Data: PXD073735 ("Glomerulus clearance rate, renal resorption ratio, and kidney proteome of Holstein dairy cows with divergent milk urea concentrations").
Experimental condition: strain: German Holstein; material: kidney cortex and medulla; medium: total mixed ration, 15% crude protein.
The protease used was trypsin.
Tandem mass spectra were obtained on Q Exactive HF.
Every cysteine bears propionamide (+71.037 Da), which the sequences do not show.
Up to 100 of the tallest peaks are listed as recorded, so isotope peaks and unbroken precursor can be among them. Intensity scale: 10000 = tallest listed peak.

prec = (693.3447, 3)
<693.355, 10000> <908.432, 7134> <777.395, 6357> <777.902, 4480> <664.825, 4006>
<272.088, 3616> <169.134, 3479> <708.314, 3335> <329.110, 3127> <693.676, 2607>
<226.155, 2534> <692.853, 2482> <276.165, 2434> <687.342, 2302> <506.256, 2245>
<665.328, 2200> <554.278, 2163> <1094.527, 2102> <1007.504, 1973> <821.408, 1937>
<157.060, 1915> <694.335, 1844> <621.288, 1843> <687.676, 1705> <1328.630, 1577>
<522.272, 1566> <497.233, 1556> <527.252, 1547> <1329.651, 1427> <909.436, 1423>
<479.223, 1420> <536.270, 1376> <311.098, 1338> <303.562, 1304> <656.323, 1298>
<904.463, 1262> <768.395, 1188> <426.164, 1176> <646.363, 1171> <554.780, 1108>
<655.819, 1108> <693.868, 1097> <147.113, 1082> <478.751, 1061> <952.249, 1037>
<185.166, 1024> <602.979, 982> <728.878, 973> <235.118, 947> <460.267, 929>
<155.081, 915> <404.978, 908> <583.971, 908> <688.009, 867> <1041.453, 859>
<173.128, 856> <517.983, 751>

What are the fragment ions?
155.08 -> int GP, 157.06 -> b1, 226.16 -> int PK, 235.12 -> int PH, 272.09 -> b2, 276.17 -> y2, 311.10 -> b3-H2O, 329.11 -> b3, 426.16 -> b4, 460.27 -> int PKPH, 506.26 -> y4, 527.25 -> b10-H2O^2, 536.27 -> b10^2, 602.98 -> y17^3, 621.29 -> y5, 646.36 -> int PKPHSV, 655.82 -> y12-H2O^2, 656.32 -> y12-NH3^2, 664.83 -> y12^2, 665.33 -> y12^2+i, 687.34 -> p-H2O^3, 687.68 -> p-H2O^3+i, 688.01 -> p-H2O^3+2i, 708.31 -> y6, 728.88 -> y13^2, 768.40 -> y14-H2O^2, 777.40 -> y14^2, 777.90 -> y14^2+i, 821.41 -> y7, 908.43 -> y8, 909.44 -> y8+i, 1007.50 -> y9, 1094.53 -> y10, 1328.63 -> y12

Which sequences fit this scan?
(fo)-QDGPVPKPHSVSLSDTETR
P(correct): 90%